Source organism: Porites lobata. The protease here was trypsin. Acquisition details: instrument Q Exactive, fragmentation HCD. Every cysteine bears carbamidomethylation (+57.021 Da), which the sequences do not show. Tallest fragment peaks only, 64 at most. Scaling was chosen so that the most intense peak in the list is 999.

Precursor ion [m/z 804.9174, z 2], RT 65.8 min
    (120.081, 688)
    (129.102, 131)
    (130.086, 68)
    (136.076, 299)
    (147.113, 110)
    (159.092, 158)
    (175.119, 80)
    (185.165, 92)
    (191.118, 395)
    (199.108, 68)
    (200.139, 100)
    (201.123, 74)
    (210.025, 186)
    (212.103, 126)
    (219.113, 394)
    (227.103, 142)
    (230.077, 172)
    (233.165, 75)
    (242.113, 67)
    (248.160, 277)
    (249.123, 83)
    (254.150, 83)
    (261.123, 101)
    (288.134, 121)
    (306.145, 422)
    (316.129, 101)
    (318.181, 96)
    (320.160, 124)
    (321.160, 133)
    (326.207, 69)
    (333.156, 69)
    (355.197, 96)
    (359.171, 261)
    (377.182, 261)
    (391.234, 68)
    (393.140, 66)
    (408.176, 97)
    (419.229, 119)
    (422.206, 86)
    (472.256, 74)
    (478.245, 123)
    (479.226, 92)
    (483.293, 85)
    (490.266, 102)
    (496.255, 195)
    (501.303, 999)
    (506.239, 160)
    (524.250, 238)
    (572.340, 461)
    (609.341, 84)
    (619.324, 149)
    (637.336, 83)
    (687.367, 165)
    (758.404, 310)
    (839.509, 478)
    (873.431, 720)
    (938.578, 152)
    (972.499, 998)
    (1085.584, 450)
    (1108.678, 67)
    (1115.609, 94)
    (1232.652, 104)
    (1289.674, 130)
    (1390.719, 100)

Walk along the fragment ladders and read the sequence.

Precursor (2+) at m/z 804.9174: neutral mass 1607.820 Da.

Stepping through the y ions from the C-terminus, beginning from water plus a proton (19.018):
y1 147.113: +128.095 = K
y2 248.160: +101.047 = T
y ion 501.303: +253.143 = a gap (could be P + R, in either order)
y ion 572.340: +71.037 = A
y ion 687.367: +115.027 = D
y ion 758.404: +71.037 = A
y ion 873.431: +115.027 = D
y ion 972.499: +99.068 = V
y ion 1085.584: +113.085 = L/I
y ion 1232.652: +147.068 = F
y ion 1289.674: +57.022 = G
y ion 1390.719: +101.045 = T
Remaining mass between the last y ion and MH+: 218.11 = a gap (could be A + F, in either order)

b series (read from the N-terminus; start 1.007, a proton):
b2 219.113: +218.106 = a gap (could be A + F, in either order)
b3 320.160: +101.047 = T
b4 377.182: +57.022 = G
b5 524.250: +147.068 = F
b6 637.336: +113.086 = L/I

Sequence with mass gaps: [gap 218.106]TGFLVDADA[gap 253.143]TK. I and L are not distinguished.

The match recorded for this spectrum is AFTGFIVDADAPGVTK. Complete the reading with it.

- AF: calculated 218.106, observed 218.106
- PGV: calculated 253.143, observed 253.143
Peptide mass: 1607.820 Da (calculated).

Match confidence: 99%
Annotated peaks:
ion	m/z
y1	147.11
y2	248.16
y5	501.30
y6	572.34
y7	687.37
y8	758.40
y9	873.43
y10	972.50
y11	1085.58
y12	1232.65
y13	1289.67
y14	1390.72
b2	219.11
b3	320.16
b4	377.18
b5	524.25
b6	637.34
y1-H2O	129.10
y1-NH3	130.09
y5-H2O	483.29
y10-NH3++	478.25
b4-H2O	359.17
b5-H2O	506.24
b6-H2O	619.32
a2	191.12
a5	496.26
a6	609.34
int VT	201.12
int FT	249.12
int PGV	254.15
int FTG-H2O	288.13
int FTG	306.15
int GFI	318.18
int PGVT	355.20
int TGFI	419.23
imm. F	120.08